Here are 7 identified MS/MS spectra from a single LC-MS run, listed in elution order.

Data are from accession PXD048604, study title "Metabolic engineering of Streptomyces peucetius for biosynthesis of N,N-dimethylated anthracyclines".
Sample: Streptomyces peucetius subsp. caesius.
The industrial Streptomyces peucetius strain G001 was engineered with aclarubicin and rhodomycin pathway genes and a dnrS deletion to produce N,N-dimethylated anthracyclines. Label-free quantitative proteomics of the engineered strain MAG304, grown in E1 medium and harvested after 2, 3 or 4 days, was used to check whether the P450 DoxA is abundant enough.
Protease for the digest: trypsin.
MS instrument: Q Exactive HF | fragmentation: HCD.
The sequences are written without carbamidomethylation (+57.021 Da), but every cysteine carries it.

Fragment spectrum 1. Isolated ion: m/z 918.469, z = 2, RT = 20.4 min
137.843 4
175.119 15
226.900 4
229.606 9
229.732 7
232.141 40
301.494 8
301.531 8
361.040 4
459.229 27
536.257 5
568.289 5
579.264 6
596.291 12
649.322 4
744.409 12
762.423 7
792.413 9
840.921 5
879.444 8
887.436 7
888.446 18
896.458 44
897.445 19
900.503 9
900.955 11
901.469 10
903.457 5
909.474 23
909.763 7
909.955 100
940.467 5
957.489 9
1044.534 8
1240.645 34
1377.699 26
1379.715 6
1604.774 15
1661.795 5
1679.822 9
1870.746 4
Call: TSGGRHPVSPWGQKEGR, probability 90%
Modified residues: none
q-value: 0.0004
Protein: Large ribosomal subunit protein uL2 (rplB, A0ABY6IB14)
Organism: Streptomyces peucetius
What each peak is: 909.955 (precursor-17^2); 232.141 (y2); 1240.645 (y11); 459.229 (b5); 1377.699 (y12); 909.474 (precursor-18^2); 175.119 (y1); 1604.774 (b15); 596.291 (b6); 957.489 (y8); 792.413 (b8); 879.444 (b9); 1044.534 (y9); 579.264 (b6-17); 940.467 (y8-17); 1661.795 (b16)

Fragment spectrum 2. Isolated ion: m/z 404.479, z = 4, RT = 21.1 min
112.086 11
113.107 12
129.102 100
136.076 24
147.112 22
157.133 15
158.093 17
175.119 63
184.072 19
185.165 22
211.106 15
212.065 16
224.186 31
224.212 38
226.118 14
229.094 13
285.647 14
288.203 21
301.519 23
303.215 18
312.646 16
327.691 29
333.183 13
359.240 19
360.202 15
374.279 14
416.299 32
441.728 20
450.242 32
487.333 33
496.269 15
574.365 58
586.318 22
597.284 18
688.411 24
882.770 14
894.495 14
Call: LKETNLNNNSALRK, probability 99%
Modified residues: none
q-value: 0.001
Protein: Lysyl oxidase family protein (OGH68_17655, A0ABY6IB94)
Organism: Streptomyces peucetius
What each peak is: 129.102 (y1-18); 574.365 (y5); 487.333 (y4); 416.299 (y3); 450.242 (y8-17^2); 688.411 (y6); 586.318 (b5); 147.112 (y1); 303.215 (y2); 112.086 (imm R-17)

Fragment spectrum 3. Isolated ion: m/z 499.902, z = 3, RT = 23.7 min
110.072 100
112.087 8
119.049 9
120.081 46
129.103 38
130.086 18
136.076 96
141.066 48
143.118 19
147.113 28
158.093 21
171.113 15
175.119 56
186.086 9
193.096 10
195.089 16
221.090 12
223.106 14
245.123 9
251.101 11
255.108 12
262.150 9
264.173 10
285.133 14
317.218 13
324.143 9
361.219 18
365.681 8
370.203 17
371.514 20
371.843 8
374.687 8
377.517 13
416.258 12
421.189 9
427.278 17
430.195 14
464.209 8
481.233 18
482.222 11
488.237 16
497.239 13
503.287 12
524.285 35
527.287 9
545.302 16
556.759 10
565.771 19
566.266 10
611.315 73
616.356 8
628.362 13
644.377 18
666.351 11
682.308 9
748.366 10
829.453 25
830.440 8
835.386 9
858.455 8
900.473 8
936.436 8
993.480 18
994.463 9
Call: YGFHGTSHSYVSR, probability 99%
Modified residues: none
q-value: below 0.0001
What each peak is: 110.072 (imm H); 136.076 (imm Y); 611.315 (y5); 175.119 (y1); 120.081 (imm F); 524.285 (y4); 158.093 (y1-17); 565.771 (y10^2); 361.219 (y3); 993.480 (y9); 488.237 (y9-18^2); 195.089 (internal HG); 223.106 (internal SY-28); 285.133 (internal FH); 497.239 (y9^2); 377.517 (y10^3); 221.090 (b2); 251.101 (internal SY); 748.366 (y6); 556.759 (y10-18^2); 193.096 (a2); 262.150 (y2); 245.123 (y2-17); 365.681 (y6-18^2); 112.087 (imm R-17); 374.687 (y6^2); 936.436 (y8)

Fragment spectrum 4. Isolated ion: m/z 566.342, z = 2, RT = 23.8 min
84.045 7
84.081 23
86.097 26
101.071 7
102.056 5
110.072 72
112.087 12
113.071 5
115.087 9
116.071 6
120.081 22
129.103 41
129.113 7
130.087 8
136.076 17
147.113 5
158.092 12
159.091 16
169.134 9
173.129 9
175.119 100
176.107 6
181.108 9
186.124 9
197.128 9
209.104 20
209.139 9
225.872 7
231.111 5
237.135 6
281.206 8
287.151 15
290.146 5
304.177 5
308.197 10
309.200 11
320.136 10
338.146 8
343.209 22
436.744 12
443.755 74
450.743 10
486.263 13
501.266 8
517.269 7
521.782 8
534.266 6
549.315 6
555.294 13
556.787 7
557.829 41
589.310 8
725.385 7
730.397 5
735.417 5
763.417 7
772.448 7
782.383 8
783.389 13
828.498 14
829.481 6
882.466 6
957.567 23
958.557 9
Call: FRQNLLGKR, probability 95%
Modified residues: none
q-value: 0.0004
Protein: DNA-directed RNA polymerase subunit beta' (rpoC, A0ABY6I9X6)
Organism: Streptomyces peucetius
What each peak is: 175.119 (y1); 557.829 (precursor-17^2); 86.097 (imm L/I); 84.081 (imm K-17); 957.567 (b8); 343.209 (y3-17); 120.081 (imm F); 287.151 (b2-17); 828.498 (y7); 112.087 (imm R-17); 158.092 (y1-17); 84.045 (imm Q-17); 772.448 (b6); 101.071 (imm Q); 129.113 (imm R); 829.481 (b7); 304.177 (b2)

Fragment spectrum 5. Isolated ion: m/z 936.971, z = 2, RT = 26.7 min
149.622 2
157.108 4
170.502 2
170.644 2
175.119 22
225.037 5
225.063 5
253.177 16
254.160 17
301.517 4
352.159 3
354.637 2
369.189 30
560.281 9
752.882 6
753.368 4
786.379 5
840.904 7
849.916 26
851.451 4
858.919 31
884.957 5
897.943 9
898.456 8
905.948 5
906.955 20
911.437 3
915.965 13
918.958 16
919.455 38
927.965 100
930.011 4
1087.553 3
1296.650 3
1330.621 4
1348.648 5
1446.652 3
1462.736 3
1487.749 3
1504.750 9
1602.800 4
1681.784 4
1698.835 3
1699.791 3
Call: RPDGSVATFRPEANAER, probability 90%
Modified residues: none
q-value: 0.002
Protein: branched-chain-amino-acid transaminase (OGH68_26125, A0ABY6IF85)
Organism: Streptomyces peucetius
What each peak is: 927.965 (precursor-18^2); 858.919 (y16^2); 369.189 (b3); 849.916 (b16^2); 175.119 (y1); 254.160 (b2); 1504.750 (y14); 560.281 (y5); 840.904 (b16-18^2); 752.882 (y14^2); 786.379 (y7); 157.108 (y1-18); 1681.784 (b16-17); 1699.791 (y16-17); 1698.835 (b16); 1296.650 (b12-17); 1087.553 (b10); 352.159 (b3-17)

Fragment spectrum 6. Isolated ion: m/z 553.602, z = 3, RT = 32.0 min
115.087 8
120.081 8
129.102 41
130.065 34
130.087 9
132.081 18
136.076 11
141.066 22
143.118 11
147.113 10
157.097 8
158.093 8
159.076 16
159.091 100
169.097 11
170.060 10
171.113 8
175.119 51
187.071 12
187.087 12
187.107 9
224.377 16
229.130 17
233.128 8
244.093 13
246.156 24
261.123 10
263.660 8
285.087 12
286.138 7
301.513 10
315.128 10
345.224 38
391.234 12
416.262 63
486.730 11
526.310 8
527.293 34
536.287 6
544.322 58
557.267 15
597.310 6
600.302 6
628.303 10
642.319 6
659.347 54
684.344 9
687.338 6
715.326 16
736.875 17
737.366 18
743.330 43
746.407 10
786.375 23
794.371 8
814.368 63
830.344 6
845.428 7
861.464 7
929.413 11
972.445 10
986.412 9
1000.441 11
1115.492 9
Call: ADVDRGEAWDQAVAR, probability 99%
Modified residues: none
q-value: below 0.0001
What each peak is: 159.091 (imm W); 814.368 (b8); 416.262 (y4); 544.322 (y5); 659.347 (y6); 175.119 (y1); 743.330 (b7); 345.224 (y3); 527.293 (y5-17); 246.156 (y2); 786.375 (a8); 736.875 (y13^2); 229.130 (y2-17); 159.076 (a2); 557.267 (b5); 244.093 (internal DQ); 187.071 (b2); 1000.441 (b9); 143.118 (internal AV-28); 315.128 (internal DQA); 794.371 (y14^2); 158.093 (y1-17); 171.113 (internal AV); 286.138 (b3); 845.428 (y7); 687.338 (y12^2); 642.319 (y6-17)

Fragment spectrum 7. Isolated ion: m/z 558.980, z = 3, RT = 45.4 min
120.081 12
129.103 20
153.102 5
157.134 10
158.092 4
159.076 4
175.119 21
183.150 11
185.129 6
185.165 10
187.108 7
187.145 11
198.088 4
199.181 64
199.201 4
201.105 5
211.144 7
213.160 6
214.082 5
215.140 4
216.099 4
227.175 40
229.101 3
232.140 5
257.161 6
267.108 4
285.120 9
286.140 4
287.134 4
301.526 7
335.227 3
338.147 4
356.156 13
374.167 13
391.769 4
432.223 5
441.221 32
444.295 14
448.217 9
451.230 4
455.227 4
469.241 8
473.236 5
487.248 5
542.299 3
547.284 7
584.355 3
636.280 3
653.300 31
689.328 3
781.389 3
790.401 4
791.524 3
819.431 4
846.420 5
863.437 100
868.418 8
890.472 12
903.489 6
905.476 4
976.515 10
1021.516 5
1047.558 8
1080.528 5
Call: LLVSGSAALPLPDHER, probability 90%
Modified residues: none
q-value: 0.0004
Protein: Acyl-CoA synthetase (OGH68_10980, A0ABY6I4R0)
Organism: Streptomyces peucetius
What each peak is: 863.437 (y7); 199.181 (a2); 227.175 (b2); 441.221 (y3); 653.300 (y5); 175.119 (y1); 183.150 (internal LP-28); 157.134 (internal AL-28); 185.165 (internal LV-28); 976.515 (y8); 1047.558 (y9); 211.144 (internal LP); 187.108 (internal VS); 185.129 (internal AL); 213.160 (internal LV); 432.223 (y7^2); 198.088 (internal GSA-18); 158.092 (y1-17); 287.134 (y2-17); 267.108 (internal HE); 159.076 (internal SA); 216.099 (internal GSA); 689.328 (internal PLPDHE); 636.280 (y5-17)